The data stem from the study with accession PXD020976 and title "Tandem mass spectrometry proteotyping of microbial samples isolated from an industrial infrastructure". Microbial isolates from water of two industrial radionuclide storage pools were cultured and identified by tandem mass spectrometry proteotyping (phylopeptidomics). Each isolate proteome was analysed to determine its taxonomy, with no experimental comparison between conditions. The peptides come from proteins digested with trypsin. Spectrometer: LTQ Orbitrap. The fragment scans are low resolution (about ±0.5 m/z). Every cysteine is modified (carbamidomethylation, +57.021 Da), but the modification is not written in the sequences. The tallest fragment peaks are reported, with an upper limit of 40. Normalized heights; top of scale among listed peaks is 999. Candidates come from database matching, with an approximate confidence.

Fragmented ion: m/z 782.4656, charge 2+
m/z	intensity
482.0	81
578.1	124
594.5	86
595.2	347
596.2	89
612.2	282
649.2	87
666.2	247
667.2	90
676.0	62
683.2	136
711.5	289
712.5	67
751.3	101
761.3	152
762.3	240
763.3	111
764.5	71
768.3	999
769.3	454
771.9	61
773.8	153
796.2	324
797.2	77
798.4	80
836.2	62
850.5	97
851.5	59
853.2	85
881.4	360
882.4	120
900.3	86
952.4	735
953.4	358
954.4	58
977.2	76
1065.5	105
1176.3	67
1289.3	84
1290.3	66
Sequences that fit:
  AAAGNNIAIGPILLGAK - secure, 99%
Modified residues: none | Elemental formula: C70H122N20O20 | Calculated mass: 1562.9144 Da | Mass error: +1.4 ppm
Interpreted peaks:
* 768.3 = y8
* 881.4 = y9 +I
* 952.4 = y10 +A
* 1065.5 = y11 +I
* 676.0 = y14++ +GNN
* 612.2 = b7
* 683.2 = b8 +A
* 796.2 = b9 +I
* 853.2 = b10 +G
* 751.3 = y8-NH3
* 482.0 = b6-NH3
* 666.2 = b8-NH3
* 836.2 = b10-NH3
* 711.5 = y7 or y15++
* 667.2 = b8-NH3 M+1
* 769.3 = y8 M+1
* 797.2 = b9 M+1
* 882.4 = y9 M+1
* 953.4 = y10 M+1